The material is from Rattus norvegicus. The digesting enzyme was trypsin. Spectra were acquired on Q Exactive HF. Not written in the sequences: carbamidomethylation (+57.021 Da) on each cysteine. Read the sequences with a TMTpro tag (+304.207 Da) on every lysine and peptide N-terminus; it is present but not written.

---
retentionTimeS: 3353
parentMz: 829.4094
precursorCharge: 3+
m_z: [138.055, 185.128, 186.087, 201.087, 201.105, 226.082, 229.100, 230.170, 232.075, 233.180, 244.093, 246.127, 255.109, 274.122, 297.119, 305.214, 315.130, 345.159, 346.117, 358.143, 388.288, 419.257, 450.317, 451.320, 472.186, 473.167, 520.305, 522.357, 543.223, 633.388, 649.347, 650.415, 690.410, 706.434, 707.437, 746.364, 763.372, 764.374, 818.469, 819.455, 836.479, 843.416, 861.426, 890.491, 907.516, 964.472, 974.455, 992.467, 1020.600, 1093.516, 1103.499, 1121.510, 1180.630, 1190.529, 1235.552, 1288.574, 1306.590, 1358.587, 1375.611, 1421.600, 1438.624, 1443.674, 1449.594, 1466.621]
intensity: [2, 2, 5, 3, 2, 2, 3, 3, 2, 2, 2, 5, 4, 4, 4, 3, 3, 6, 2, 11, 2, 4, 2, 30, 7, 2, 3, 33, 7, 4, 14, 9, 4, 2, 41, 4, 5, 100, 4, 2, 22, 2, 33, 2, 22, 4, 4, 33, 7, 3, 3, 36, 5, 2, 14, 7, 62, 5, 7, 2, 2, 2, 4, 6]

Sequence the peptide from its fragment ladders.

Since the precursor at m/z 829.4094 has charge 3+, its neutral mass is 2485.206 Da.

From a start of water plus a proton (19.018), the y ions read from the C-terminal end:
y1 451.320: +432.302 = K(+304.21)
y2 522.357: +71.037 = A
y3 650.415: +128.058 = Q
y4 707.437: +57.022 = G
y5 836.479: +129.042 = E
y6 907.516: +71.037 = A
y7 1020.600: +113.084 = L/I
y8 1180.630: +160.030 = C(+57.02)
End of the y ladder to MH+: 1305.58 = a gap, not read here

From a start of one proton (1.007), the b ions read from the N-terminal end:
b1 419.257: +418.250 = N with the terminal +304.21
b2 520.305: +101.048 = T
b3 649.347: +129.042 = E
b4 764.374: +115.027 = D
b5 861.426: +97.052 = P
b6 992.467: +131.041 = M
b7 1121.510: +129.043 = E
b8 1235.552: +114.042 = N
b9 1306.590: +71.038 = A
b10 1466.621: +160.031 = C(+57.02)

Record: peptide NTEDPMENACLAEGQAK, matched; mass 2485.207 Da, calculated. The masses do not tell L from I, so that choice is not read from the ladders.

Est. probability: 0.99
Fragment ions:
764.374 b4
1306.590 b9
707.437 y4
1121.510 b7
992.467 b6
861.426 b5
522.357 y2
451.320 y1
836.479 y5
907.516 y6
1235.552 b8
649.347 b3
358.143 internal PME
650.415 y3
472.186 internal PMEN
1288.574 b9-H2O
543.223 internal PMENA
1020.600 y7
1466.621 b10
345.159 internal ACL
246.127 internal CL-CO
1180.630 y8
186.087 internal NA
633.388 y3-NH3
297.119 internal ENA-H2O
818.469 y5-H2O
1449.594 b10-NH3
974.455 b6-H2O
964.472 a6
746.364 b4-H2O
419.257 b1
274.122 internal CL
690.410 y4-NH3
229.100 internal PM
315.130 internal ENA
305.214 whole tag
520.305 b2
201.087 internal AE
1093.516 a7
1103.499 b7-H2O
843.416 b5-H2O
226.082 internal EN-H2O
346.117 internal NAC
244.093 internal EN
819.455 y5-NH3
473.167 internal EDPM
185.128 internal LA
232.075 internal AC
201.105 internal PM-CO
890.491 y6-NH3
1438.624 a10